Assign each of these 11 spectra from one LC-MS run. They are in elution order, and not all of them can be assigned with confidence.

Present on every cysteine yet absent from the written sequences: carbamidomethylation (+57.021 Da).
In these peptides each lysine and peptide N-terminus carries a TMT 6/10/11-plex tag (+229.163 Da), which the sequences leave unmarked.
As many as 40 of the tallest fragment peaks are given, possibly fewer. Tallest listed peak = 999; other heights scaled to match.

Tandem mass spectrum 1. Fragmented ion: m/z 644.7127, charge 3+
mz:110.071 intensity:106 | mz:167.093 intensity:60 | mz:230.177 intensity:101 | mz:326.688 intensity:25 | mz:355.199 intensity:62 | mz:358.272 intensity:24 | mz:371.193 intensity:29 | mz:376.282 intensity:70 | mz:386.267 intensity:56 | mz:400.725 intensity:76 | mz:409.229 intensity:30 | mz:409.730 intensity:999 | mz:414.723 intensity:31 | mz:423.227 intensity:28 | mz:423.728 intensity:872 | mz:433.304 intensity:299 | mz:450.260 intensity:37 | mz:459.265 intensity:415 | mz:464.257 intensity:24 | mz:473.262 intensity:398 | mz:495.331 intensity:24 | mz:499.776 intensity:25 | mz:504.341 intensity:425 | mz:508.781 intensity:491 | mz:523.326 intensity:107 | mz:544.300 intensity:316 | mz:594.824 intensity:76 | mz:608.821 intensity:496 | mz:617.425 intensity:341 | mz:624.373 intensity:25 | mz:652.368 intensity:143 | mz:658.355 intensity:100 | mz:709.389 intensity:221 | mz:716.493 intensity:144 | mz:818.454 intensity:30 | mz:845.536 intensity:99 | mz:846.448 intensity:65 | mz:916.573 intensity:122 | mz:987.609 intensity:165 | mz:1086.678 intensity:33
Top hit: GVHEGHVAAEVIAGK 99%
Formula: C80[13C]8H144N22[15N]2O24
Theoretical neutral mass: 1931.0994 Da
Protein match: Dihydrolipoyl dehydrogenase (lpdA, P0A9P2)
Taxon: Escherichia coli
Order not shown by the fragments: G1-V2
Fragment matches: H immonium (110.071), b4²⁺ (326.688), b5²⁺ (355.199), a2 (358.272), internal VAAE (371.193), y1 (376.282), b2 (386.267), b6-H2O²⁺ (414.723), b6²⁺ (423.728), y2 (433.304), b7-H2O²⁺ (464.257), b7²⁺ (473.262), a3 (495.331), b8-H2O²⁺ (499.776), y3 (504.341), b8²⁺ (508.781), b3 (523.326), b9²⁺ (544.300), b10²⁺ (608.821), y4 (617.425), a4 (624.373), b4 (652.368), b11²⁺ (658.355), b5 (709.389), y5 (716.493), a6 (818.454), y6 (845.536), b6 (846.448), y7 (916.573), y8 (987.609), y9 (1086.678)

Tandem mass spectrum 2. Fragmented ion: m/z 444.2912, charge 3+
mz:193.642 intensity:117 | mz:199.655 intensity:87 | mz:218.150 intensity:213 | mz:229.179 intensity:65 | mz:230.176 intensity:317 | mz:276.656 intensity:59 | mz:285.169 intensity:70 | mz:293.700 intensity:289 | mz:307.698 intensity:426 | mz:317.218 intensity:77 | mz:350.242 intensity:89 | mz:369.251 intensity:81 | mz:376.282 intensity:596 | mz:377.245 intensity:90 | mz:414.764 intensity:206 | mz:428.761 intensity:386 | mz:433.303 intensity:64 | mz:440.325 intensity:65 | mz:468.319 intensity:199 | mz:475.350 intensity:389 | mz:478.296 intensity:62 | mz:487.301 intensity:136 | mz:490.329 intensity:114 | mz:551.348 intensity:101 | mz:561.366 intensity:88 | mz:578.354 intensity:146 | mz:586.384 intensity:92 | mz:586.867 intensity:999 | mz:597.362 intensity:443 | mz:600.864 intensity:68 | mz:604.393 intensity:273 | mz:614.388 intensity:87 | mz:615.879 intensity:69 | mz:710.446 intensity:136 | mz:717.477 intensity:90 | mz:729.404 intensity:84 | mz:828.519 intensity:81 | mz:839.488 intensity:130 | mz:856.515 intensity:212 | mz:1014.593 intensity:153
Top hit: RVEIEVK 99%
Formula: C54[13C]8H109N13[15N]2O16
Theoretical neutral mass: 1329.8386 Da
Protein match: Outer membrane protein A (ompA, P0A911)
Taxon: Escherichia coli
Order not shown by the fragments: V2-E3
Fragment matches: b1²⁺ (193.642), b3²⁺ (307.698), y4-H2O²⁺ (350.242), y1 (376.282), y5-H2O²⁺ (414.764), b5²⁺ (428.761), b2-NH3 (468.319), y2 (475.350), b6²⁺ (478.296), a3 (586.384), b3-NH3 (597.362), y3 (604.393), b3 (614.388), b4-NH3 (710.446), y4 (717.477), y5-H2O (828.519), b5-NH3 (839.488), b5 (856.515)

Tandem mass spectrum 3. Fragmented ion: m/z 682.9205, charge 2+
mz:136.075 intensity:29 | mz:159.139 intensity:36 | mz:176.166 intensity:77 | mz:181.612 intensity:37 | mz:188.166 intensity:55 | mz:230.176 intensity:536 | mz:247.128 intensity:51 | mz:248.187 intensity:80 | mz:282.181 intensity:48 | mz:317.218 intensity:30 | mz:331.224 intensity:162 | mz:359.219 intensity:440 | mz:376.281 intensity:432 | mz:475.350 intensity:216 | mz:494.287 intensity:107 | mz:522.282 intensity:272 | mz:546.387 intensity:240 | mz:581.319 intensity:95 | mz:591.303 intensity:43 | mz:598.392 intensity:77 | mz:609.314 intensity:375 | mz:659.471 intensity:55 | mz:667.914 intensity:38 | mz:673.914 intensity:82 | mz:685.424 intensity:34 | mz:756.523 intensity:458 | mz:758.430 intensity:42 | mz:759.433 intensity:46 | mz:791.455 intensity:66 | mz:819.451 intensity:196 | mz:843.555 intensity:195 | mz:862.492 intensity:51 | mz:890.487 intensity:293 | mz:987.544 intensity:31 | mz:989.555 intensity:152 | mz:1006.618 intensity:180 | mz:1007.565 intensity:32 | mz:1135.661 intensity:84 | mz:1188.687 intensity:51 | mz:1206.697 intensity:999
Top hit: EYSPLAVK 99%
Formula: C58[13C]8H107N11[15N]2O17
Theoretical neutral mass: 1363.8117 Da
Protein match: Aspartate ammonia-lyase (aspA, Q8XDS0)
Taxon: Escherichia coli
Order not shown by the fragments: none
Fragment matches: Y immonium (136.075), a1 (331.224), b1 (359.219), y1 (376.281), y2 (475.350), a2 (494.287), b2 (522.282), y3 (546.387), a3 (581.319), b3-H2O (591.303), b3 (609.314), y4 (659.471), precursor-H2O²⁺ (673.914), y5 (756.523), a5 (791.455), b5 (819.451), y6 (843.555), a6 (862.492), b6 (890.487), b7 (989.555), y7 (1006.618)

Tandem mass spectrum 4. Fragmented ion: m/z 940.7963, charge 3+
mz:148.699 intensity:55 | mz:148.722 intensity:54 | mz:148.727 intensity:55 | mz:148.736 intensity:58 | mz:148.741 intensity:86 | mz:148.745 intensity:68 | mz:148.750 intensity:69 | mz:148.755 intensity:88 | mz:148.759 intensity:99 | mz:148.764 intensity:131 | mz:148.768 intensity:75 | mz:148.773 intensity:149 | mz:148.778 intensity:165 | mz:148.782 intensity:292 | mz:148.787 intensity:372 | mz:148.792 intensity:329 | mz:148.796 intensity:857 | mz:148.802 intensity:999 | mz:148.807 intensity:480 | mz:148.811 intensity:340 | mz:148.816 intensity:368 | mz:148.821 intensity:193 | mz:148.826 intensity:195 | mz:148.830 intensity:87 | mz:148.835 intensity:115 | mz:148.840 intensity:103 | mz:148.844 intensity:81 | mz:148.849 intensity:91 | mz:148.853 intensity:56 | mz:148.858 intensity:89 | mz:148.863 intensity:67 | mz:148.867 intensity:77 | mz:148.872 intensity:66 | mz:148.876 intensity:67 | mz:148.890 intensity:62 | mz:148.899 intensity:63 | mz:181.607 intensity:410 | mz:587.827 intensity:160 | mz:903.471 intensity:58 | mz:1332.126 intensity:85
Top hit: KVEDEDFGYCESCGVEIGIR 60%
Fragment matches: b6²⁺ (587.827), y8 (903.471)

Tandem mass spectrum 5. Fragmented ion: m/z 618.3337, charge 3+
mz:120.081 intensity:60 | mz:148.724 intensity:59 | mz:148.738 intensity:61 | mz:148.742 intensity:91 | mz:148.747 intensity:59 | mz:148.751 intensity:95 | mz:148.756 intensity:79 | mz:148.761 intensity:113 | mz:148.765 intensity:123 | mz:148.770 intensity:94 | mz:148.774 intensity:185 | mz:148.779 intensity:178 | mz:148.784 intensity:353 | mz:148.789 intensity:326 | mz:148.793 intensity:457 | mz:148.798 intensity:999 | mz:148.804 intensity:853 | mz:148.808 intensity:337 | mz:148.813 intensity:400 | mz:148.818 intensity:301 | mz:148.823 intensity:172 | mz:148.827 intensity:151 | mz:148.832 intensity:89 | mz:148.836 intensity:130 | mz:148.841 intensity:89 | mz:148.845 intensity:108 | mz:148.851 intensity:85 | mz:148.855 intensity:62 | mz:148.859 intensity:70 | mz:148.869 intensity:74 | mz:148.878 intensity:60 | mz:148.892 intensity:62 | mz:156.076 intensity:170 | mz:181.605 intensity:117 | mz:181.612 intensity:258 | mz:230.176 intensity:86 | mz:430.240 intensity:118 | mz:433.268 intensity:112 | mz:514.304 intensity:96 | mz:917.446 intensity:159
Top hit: HFPLNVPFQNGPTR 60%
Fragment matches: F immonium (120.081), y4 (430.240), b2 (514.304)

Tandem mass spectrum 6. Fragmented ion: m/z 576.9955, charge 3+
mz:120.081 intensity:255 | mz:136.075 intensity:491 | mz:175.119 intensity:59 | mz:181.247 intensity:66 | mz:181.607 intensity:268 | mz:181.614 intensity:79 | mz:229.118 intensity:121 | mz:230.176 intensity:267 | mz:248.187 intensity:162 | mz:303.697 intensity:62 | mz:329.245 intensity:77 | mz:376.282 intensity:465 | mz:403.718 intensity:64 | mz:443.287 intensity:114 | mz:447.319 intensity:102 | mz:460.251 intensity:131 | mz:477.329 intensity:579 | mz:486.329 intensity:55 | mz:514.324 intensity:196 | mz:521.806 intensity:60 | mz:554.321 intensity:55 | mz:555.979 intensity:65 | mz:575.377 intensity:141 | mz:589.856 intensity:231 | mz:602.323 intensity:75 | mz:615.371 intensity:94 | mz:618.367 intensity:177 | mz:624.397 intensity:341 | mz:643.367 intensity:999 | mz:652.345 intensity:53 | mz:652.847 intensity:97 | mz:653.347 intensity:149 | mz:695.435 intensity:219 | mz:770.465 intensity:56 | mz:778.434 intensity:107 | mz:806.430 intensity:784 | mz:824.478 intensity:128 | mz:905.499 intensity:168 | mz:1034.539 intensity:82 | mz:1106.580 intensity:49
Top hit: VNAEYVEAFTK 99%
Formula: C74[13C]8H127N15[15N]2O23
Theoretical neutral mass: 1727.9500 Da
Protein match: ATP synthase subunit alpha (atpA, P0ABB2)
Taxon: Escherichia coli
Order not shown by the fragments: none
Fragment matches: F immonium (120.081), Y immonium (136.075), y3-H2O²⁺ (303.697), b1 (329.245), y1 (376.282), b2 (443.287), y2 (477.329), a3 (486.329), b3 (514.324), a4 (615.371), y3 (624.397), b4 (643.367), y4 (695.435), a5 (778.434), b5 (806.430), y5 (824.478), b6 (905.499), b7 (1034.539)

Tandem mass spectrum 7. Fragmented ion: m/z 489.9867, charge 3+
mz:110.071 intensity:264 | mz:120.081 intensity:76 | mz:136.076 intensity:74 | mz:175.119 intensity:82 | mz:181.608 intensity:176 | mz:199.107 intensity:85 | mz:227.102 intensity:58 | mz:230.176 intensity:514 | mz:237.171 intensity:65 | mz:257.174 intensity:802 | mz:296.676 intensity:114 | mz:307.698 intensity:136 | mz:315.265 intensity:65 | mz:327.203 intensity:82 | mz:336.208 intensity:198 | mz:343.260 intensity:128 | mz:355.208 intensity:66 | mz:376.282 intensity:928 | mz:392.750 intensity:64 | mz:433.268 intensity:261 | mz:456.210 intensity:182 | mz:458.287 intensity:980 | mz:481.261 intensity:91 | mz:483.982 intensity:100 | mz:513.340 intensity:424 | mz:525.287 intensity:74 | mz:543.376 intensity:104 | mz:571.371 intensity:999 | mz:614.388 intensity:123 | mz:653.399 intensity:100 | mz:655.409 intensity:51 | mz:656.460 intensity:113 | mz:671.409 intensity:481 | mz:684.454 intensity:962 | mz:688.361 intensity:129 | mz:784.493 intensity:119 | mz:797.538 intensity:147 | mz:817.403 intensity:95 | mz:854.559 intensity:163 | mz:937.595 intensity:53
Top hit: IDILIGTHK 99%
Formula: C62[13C]8H120N14[15N]2O17
Theoretical neutral mass: 1466.9226 Da
Protein match: Transcription-repair-coupling factor (mfd, P30958)
Taxon: Escherichia coli
Order not shown by the fragments: none
Fragment matches: H immonium (110.071), y2²⁺ (257.174), y3²⁺ (307.698), a1 (315.265), y4-H2O²⁺ (327.203), y4²⁺ (336.208), b1 (343.260), y1 (376.282), y5²⁺ (392.750), b2 (458.287), precursor-H2O³⁺ (483.982), y2 (513.340), a3 (543.376), b3 (571.371), y3 (614.388), y4-H2O (653.399), a4 (656.460), y4 (671.409), b4 (684.454), y5 (784.493), b5 (797.538), b6 (854.559), b7-H2O (937.595)

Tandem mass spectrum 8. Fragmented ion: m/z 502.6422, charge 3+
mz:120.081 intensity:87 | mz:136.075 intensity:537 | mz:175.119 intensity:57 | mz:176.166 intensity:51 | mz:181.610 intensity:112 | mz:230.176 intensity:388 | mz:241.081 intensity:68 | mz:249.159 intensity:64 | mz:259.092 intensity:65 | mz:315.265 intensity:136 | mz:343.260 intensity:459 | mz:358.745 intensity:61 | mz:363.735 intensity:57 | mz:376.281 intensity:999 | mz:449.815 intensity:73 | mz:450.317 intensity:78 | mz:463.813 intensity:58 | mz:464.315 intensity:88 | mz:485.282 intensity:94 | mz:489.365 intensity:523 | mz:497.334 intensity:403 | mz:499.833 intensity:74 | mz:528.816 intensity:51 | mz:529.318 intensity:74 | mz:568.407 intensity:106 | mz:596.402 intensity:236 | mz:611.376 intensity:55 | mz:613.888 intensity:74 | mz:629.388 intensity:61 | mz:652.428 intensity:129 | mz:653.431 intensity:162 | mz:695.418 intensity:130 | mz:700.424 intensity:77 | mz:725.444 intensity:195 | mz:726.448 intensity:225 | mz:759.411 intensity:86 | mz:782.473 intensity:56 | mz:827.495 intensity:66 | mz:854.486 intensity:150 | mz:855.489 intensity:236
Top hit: LPGVEEYIK 99%
Formula: C65[13C]8H118N12[15N]2O19
Theoretical neutral mass: 1504.8907 Da
Protein match: Selenide, water dikinase (selD, P66794)
Taxon: Escherichia coli
Order not shown by the fragments: P2-G3
Fragment matches: Y immonium (136.075), a1 (315.265), b1 (343.260), y1 (376.281), y2 (489.365), b3 (497.334), a4 (568.407), b4 (596.402), y3 (652.428), b5 (725.444), b6 (854.486)

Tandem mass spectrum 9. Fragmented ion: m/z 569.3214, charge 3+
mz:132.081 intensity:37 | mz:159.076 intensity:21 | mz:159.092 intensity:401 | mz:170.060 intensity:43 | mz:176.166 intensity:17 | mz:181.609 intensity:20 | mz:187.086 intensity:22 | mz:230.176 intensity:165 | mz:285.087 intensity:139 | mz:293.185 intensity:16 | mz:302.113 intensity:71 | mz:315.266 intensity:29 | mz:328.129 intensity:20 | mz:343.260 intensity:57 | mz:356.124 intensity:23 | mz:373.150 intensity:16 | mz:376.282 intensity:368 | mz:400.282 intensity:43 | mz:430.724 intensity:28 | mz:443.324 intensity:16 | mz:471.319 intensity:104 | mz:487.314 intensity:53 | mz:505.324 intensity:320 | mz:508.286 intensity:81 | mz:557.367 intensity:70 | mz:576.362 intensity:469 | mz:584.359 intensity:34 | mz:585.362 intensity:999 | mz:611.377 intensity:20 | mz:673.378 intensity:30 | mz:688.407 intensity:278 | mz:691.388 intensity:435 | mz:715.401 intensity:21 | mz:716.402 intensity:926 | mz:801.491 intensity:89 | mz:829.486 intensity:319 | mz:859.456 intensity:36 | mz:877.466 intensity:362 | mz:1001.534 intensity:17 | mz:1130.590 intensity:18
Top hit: IGANMIWDAEK 99%
Formula: C71[13C]8H126N16[15N]2O21S
Theoretical neutral mass: 1704.9275 Da
Protein match: Cysteine synthase A (cysK, P0ABK6)
Taxon: Escherichia coli
Order not shown by the fragments: none
Fragment matches: W immonium (159.092), a1 (315.266), b1 (343.260), y1 (376.282), b2 (400.282), y5-NH3²⁺ (430.724), a3 (443.324), b3 (471.319), y2-H2O (487.314), y2 (505.324), a4 (557.367), y3 (576.362), b4 (585.362), y4-H2O (673.378), a5 (688.407), y4 (691.388), b5 (716.402), a6 (801.491), b6 (829.486), y5-H2O (859.456), y5 (877.466), b8 (1130.590)

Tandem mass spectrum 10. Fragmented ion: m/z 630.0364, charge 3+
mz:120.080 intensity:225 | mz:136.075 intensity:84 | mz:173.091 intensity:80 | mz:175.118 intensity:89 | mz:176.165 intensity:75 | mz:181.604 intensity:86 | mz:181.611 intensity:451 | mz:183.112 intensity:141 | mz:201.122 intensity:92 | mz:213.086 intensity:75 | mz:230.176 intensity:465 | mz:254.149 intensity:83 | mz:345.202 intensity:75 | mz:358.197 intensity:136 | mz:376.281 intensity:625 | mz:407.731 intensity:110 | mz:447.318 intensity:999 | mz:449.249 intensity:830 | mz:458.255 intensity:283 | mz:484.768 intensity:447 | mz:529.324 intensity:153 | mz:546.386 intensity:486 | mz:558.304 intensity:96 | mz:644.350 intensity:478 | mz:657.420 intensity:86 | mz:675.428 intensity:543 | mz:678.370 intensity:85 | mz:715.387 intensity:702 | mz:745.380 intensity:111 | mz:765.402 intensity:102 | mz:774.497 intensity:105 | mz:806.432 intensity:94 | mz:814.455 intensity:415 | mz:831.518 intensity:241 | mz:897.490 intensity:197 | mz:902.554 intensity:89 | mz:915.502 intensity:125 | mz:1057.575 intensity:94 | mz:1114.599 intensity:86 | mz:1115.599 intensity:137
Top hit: DIADAVTAAGVEVAK 99%
Formula: C77[13C]8H144N18[15N]2O27
Theoretical neutral mass: 1887.0719 Da
Protein match: Large ribosomal subunit protein bL9 (rplI, P0A7R3)
Taxon: Escherichia coli
Order not shown by the fragments: I2-A3
Fragment matches: internal TA (173.091), internal VT-H2O (183.112), internal VT (201.122), b1 (345.202), y1 (376.281), y2 (447.318), b3 (529.324), y3 (546.386), b4 (644.350), y4-H2O (657.420), y4 (675.428), b5 (715.387), y5 (774.497), b6 (814.455), y6 (831.518), b7-H2O (897.490), y7 (902.554), b7 (915.502), b9 (1057.575), b10 (1114.599)

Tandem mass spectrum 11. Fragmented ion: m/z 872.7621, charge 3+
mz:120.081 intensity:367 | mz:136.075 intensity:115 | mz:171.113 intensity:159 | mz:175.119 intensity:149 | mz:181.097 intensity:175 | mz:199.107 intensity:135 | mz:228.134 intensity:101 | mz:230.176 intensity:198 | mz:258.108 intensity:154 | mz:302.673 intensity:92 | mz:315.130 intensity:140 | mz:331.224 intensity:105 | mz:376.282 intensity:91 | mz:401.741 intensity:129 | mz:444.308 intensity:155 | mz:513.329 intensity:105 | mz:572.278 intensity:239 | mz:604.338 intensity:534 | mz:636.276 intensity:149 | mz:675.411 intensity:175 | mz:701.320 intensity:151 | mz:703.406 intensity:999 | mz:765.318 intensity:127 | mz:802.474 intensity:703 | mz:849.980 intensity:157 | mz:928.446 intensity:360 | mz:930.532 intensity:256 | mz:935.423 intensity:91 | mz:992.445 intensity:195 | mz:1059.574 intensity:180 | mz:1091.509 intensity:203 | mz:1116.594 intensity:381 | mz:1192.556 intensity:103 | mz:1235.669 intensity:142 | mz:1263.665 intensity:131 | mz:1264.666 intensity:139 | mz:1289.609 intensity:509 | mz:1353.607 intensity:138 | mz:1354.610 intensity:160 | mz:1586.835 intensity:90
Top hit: TLCVVQEGFPTYGGLEGGAM[Oxidation]ER 99%
Formula: C110[13C]4H179N28[15N]O37S2
Theoretical neutral mass: 2615.2563 Da
Protein match: Tryptophanase (tnaA, Q8XB34)
Taxon: Escherichia coli
Order not shown by the fragments: P10-Y12, G14-L15, G17-E21
Fragment matches: F immonium (120.081), Y immonium (136.075), internal GL (171.113), y1 (175.119), internal PT-H2O (181.097), internal PT (199.107), internal VQ (228.134), internal QE (258.108), internal QEG (315.130), b1 (331.224), b2 (444.308), y6-CH4SO (572.278), b3 (604.338), y6 (636.276), a4 (675.411), y7-CH4SO (701.320), b4 (703.406), y7 (765.318), b5 (802.474), y10-CH4SO (928.446), b6 (930.532), y9 (935.423), y10 (992.445), b7 (1059.574), y11-CH4SO (1091.509), b8 (1116.594), y12-CH4SO (1192.556), a9 (1235.669), b9 (1263.665), b9 iso1 (1264.666), y13-CH4SO (1289.609), y13 (1353.607), y13 iso1 (1354.610)

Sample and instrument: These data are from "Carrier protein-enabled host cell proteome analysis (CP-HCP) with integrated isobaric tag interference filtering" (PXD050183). Species sampled: Escherichia coli. The sample: strain: DH5-alpha; material: cell lysate digest; medium: LB broth. The digesting enzyme was trypsin. Spectra from Orbitrap Fusion, fragmentation method HCD.